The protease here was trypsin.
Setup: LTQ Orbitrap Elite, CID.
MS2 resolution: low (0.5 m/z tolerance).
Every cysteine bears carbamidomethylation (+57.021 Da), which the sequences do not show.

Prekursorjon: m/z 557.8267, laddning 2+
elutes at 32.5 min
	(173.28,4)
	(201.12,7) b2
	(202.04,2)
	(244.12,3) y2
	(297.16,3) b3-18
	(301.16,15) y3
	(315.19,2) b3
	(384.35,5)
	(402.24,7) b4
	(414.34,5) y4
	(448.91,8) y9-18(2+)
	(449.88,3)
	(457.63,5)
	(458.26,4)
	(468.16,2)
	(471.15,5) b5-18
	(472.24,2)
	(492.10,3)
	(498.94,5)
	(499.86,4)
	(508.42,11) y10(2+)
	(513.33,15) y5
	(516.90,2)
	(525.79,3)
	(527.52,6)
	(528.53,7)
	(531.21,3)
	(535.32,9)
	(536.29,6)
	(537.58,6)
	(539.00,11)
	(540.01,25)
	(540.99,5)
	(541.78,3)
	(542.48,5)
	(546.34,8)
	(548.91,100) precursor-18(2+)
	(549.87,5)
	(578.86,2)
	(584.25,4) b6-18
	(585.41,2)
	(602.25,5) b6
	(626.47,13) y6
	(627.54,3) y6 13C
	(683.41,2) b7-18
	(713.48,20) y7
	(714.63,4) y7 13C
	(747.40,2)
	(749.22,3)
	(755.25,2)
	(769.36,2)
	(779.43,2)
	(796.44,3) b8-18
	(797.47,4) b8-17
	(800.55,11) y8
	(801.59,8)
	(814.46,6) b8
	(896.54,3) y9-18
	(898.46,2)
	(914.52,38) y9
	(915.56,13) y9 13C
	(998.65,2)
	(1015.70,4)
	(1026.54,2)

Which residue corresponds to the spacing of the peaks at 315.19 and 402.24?
The gap is 87.05, which matches serine (S), residue mass 87.03.

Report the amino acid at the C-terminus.
K (lysine).

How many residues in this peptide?
Length: 11 residues.

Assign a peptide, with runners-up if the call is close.
VTNSSIVIGPK 0.99

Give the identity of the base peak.
m/z 548.91 represents precursor-18(2+), namely the whole peptide after loss of water.